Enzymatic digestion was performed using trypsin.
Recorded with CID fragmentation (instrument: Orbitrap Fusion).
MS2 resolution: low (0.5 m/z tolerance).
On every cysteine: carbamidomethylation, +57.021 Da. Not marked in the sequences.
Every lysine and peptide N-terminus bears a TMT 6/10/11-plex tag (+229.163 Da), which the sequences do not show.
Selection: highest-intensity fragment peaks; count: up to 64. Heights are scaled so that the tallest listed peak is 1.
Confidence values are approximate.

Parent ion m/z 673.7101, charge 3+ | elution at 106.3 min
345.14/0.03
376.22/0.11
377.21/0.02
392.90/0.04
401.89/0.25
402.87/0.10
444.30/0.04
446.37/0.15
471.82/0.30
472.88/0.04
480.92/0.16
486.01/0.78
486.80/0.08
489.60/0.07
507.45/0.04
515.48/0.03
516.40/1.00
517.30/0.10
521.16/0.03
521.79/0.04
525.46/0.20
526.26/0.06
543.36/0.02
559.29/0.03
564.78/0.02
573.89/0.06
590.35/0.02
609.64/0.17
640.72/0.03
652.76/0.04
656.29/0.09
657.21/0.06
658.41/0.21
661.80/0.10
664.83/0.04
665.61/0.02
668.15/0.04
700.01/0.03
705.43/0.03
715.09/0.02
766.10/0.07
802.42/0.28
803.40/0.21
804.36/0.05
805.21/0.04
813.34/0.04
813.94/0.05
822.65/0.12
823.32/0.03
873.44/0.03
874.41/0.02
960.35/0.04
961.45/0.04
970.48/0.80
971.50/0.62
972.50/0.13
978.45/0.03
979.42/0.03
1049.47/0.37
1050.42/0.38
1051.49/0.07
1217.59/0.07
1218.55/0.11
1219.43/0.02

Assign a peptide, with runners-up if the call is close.
1. ADLQFSSAPAPDTLK | firm, 99%

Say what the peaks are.
mz,ion
376.22,y1
590.35,y3
705.43,y4
401.89,y5^2+
970.48,y7
486.01,y7^2+
521.16,y8^2+
446.37,b6^2+
978.45,b7
1049.47,b8
525.46,b8^2+
573.89,b9^2+
1217.59,b10
609.64,b10^2+
822.65,b14^2+
480.92,b7-H2O^2+
516.40,b8-H2O^2+
802.42,y5 or y13^2+
377.21,y1 isotope
971.50,y7 isotope

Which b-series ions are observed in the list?
b6, b7, b8, b9, b10 and b14.